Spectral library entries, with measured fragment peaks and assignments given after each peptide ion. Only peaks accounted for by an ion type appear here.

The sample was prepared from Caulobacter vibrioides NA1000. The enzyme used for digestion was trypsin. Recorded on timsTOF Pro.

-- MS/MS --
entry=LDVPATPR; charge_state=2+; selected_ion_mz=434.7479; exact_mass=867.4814
mass;INTENSITY;assignment
229.120;0.02;b2
255.146;0.10;y2-NH3
262.153;0.02;y5-H2O²⁺
270.145;0.04;int(PAT)
272.175;0.02;y2
320.693;0.02;y6²⁺
355.212;0.02;y3-H2O
356.193;0.02;y3-NH3
426.247;0.06;y4-H2O
444.257;0.23;y4
496.282;0.07;b5
524.289;0.05;y5-NH3
541.309;1.00;y5
622.361;0.02;y6-H2O
640.378;0.22;y6
755.407;0.15;y7
Assignment confidence: 99%

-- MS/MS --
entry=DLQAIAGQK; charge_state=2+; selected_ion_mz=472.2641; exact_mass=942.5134
mass;INTENSITY;assignment
201.123;0.05;a2
229.115;0.02;b2
242.148;0.06;int(LQ)
257.161;0.03;y2-H2O
258.141;0.03;y2-NH3
275.174;0.02;y2
313.186;0.03;int(LQA)
315.165;0.02;y3-NH3
332.193;0.22;y3
349.694;0.05;y7-NH3²⁺
357.177;0.20;b3
386.198;0.11;y4-NH3
403.230;0.33;y4
411.184;0.03;b4-NH3
428.216;0.09;b4
499.292;0.03;y5-NH3
516.316;0.33;y5
524.278;0.04;b5-NH3
570.332;0.02;y6-NH3
587.351;1.00;y6
698.381;0.39;y7-NH3
715.408;0.52;y7
Assignment confidence: 99%